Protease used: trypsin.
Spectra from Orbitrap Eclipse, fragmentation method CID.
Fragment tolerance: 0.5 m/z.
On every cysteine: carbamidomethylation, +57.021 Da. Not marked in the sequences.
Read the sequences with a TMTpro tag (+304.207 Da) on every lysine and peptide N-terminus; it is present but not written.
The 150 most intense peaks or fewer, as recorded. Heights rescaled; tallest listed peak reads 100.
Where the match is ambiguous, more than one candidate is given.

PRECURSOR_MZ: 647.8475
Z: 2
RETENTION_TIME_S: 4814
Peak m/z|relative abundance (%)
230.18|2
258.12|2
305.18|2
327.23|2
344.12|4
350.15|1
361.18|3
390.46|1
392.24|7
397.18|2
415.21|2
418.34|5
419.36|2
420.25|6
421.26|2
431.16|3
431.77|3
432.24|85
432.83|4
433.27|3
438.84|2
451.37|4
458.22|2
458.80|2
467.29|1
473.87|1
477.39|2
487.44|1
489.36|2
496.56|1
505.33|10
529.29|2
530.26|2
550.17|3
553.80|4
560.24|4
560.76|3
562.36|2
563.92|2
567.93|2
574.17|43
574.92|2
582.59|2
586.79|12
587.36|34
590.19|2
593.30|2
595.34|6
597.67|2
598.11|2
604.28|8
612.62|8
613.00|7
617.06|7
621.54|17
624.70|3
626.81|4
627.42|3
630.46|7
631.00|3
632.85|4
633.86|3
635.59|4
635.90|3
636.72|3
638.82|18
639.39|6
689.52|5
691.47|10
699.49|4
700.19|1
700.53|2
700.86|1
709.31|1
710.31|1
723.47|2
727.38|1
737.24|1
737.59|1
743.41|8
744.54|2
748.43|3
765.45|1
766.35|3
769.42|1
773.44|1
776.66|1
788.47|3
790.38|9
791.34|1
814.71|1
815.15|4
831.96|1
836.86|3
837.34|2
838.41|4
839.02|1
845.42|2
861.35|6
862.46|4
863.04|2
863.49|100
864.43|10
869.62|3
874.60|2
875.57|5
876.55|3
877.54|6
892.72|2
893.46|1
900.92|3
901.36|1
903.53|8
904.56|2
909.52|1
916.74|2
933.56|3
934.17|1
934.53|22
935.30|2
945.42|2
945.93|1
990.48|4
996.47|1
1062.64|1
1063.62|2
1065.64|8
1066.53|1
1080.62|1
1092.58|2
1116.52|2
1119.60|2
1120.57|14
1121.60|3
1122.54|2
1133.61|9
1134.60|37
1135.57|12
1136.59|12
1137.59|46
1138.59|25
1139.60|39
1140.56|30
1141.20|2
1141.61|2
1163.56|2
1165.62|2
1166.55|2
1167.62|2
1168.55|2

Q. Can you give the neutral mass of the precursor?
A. First m/z − 1.00728, then × 2: 1293.680 Da.

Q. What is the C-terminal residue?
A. It is arginine (R).

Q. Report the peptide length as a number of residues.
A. It has 8 residues.

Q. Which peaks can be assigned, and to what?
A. 361.18: y2 +WR, 432.24: y3 +A, 604.28: y5 +GD, 790.38: y6 +W, 903.53: y7 +L, 392.24: b1 +S, 505.33: b2 +L, 691.47: b3 +W, 748.43: b4 +G, 863.49: b5 +D, 934.53: b6 +A, 1120.57: b7 +W, 529.29: y4-H2O, 845.42: b5-H2O, 638.82: precursor-H2O++, 791.34: y6 isotope, 864.43: b5 isotope, 904.56: y7 isotope, 1121.60: b7 isotope

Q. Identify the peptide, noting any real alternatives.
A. SLWGDAWR, very strong

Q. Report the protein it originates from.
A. Oligopeptide transport system permease protein OppC (KY5_5213, A0A291QEU6), residues 37 to 44.